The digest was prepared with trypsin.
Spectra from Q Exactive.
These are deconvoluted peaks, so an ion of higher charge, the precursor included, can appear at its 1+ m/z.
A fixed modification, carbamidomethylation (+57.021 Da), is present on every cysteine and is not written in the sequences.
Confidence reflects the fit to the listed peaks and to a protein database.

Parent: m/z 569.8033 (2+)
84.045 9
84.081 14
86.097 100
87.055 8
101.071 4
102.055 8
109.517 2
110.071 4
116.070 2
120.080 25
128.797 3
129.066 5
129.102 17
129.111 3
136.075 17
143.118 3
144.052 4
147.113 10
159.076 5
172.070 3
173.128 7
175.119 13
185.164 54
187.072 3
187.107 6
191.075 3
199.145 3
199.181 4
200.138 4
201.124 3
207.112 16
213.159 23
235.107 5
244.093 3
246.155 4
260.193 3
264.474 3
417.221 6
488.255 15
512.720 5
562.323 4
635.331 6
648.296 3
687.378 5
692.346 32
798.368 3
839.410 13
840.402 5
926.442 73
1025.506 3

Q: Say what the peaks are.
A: 84.045: imm. Q-17, 86.097: imm. L/I, 101.071: imm. Q, 120.080: imm. F, 129.066: int(AG), 175.119: y1, 185.164: a2, 187.107: int(VS), 207.112: int(SF-28), 213.159: b2, 235.107: int(SF), 417.221: y4, 488.255: y5, 635.331: y6, 692.346: y7, 839.410: y8, 926.442: y9, 1025.506: y10

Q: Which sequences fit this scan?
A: LVSFGFAGQGR, 0.99

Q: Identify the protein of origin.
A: Fe-S cluster assembly factor HCF101, chloroplastic (HCF101, Q6STH5), residues 250 to 260.

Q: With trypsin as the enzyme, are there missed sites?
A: Zero.

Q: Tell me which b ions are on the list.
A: b2.

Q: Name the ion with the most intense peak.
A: m/z 86.097 is imm. L/I: the immonium ion of leucine or isoleucine.